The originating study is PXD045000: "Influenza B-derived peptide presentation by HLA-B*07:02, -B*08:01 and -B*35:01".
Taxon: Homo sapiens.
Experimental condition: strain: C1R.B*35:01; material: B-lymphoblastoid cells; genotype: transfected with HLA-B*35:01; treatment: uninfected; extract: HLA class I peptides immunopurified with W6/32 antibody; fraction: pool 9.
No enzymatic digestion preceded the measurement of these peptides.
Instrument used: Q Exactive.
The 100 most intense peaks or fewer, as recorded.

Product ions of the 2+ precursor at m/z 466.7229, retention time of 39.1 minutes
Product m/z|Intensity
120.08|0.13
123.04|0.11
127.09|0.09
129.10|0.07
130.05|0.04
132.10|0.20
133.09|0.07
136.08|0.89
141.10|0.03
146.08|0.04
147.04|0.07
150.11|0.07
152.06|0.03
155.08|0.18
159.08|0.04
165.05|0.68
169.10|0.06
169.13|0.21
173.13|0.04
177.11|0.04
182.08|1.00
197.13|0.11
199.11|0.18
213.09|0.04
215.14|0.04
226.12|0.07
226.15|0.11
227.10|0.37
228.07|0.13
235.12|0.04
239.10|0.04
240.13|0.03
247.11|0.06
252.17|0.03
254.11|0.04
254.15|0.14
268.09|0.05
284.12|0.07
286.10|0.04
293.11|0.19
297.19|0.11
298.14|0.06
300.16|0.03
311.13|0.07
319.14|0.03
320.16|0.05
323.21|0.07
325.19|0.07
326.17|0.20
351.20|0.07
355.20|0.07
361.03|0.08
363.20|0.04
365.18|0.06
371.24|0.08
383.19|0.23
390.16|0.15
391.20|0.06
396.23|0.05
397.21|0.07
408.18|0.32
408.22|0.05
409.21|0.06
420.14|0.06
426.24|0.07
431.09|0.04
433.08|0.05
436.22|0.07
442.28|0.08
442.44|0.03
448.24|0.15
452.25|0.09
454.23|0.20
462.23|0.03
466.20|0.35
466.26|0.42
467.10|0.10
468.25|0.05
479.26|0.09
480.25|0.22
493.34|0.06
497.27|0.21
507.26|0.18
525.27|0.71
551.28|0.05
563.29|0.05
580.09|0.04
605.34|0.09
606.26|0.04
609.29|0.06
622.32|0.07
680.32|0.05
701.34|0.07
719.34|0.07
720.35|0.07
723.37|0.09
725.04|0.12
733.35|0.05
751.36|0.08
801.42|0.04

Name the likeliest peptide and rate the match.
GPVEAAPEY (prob. 0.99)

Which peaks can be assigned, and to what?
a(2) 127.09
immonium Y 136.08
internal AP-CO 141.10
b(2) 155.08
internal AP 169.10
internal PV-CO 169.13
y(1) 182.08
internal PV 197.13
internal PE-CO 199.11
a(3) 226.15
internal PE 227.10
internal AAP 240.13
b(3) 254.15
y(2)-H2O 293.11
internal APE 298.14
internal VEA 300.16
internal PVE 326.17
a(4) 355.20
b(4)-H2O 365.18
b(4) 383.19
y(3)-H2O 390.16
internal PVEA 397.21
y(3) 408.18
b(5)-H2O 436.22
b(5) 454.23
internal PVEAA 468.25
a(6) 497.27
b(6)-H2O 507.26
b(6) 525.27
b(7) 622.32
a(8) 723.37
b(8)-H2O 733.35
b(8) 751.36

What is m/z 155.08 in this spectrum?
m/z 155.08, ion b(2), the first 2 residues (GP), charge 1+.

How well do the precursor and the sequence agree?
Error +2.7 ppm vs. calculated m/z 466.7216.